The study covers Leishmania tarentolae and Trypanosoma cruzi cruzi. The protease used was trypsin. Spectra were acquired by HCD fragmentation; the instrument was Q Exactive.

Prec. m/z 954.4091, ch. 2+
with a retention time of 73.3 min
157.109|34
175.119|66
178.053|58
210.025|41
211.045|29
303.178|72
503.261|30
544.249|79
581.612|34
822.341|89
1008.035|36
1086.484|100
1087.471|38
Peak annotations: 175.119 y1; 303.178 y2; 503.261 y4; 1086.484 y8; 544.249 b5; 822.341 b7; 157.109 y1-H2O
Peptide candidates:
1. RQGSDYDHWMEAEQR | 90%
Modifications: none | Formula: C79H114N26O28S | Calculated monoisotopic mass: 1906.8017 Da | Mass error: +1.0 ppm | Bonds covered: 5 of 14 | Observed mass: 1906.804 Da | Stretches of unproven order: R1-D5, Y6-D7, H8-E11, A12-E13